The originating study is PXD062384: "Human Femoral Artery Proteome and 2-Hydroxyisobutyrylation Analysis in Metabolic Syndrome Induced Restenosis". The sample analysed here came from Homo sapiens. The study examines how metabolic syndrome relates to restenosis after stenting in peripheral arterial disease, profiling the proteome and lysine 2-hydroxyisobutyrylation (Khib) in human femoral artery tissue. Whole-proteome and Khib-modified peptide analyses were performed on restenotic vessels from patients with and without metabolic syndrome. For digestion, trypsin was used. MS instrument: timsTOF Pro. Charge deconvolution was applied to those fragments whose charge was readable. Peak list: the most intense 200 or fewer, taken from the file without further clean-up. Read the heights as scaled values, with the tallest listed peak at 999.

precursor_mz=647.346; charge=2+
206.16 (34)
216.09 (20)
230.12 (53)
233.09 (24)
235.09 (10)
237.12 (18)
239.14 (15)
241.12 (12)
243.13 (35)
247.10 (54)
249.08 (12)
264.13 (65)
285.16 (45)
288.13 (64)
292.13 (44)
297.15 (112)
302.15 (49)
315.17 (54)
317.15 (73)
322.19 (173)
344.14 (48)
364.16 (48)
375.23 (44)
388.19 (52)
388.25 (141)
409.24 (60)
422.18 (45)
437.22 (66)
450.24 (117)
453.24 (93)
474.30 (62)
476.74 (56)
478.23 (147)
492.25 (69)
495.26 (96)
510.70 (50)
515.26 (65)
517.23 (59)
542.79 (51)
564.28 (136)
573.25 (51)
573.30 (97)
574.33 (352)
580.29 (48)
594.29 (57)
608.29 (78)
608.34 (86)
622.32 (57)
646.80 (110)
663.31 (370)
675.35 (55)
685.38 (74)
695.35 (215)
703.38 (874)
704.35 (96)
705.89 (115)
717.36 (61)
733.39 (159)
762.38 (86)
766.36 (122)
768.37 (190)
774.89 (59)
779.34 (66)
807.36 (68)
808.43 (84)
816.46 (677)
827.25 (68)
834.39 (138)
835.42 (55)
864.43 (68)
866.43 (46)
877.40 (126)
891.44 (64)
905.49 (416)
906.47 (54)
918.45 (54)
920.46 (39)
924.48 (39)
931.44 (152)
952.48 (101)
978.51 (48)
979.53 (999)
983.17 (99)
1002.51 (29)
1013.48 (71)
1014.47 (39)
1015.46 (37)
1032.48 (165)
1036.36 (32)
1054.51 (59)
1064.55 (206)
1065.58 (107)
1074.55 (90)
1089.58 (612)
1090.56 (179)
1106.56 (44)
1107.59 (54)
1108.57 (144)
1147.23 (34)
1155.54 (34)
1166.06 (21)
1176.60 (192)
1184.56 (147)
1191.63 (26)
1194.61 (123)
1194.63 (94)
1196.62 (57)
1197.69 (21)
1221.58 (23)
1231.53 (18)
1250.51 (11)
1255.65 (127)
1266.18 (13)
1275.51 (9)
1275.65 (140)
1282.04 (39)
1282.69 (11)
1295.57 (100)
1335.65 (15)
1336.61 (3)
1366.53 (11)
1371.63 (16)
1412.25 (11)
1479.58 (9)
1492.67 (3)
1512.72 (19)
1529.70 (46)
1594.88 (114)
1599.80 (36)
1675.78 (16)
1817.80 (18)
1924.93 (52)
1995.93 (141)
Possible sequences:
1. VSQYIEWLQK - 99%
Mods: none; Formula: C61H92N14O17; Theoretical neutral mass: 1292.6765 Da; Protein match: Coagulation factor VII (F7, P08709); Position in protein: 440-449; Observed mass: 1292.677 Da
Annotation: b3-H2O 297.15 | b3 315.17 | y3 388.25 | a4 450.24 | b4 478.23 | b5-H2O 573.30 | y4 574.33 | y5 703.38 | y6 816.46 | y7 979.53 | b8-NH3 1002.51 | y8-H2O 1089.58 | y8-NH3 1090.56 | y8 1107.59 | y9-H2O 1176.60 | y9 1194.61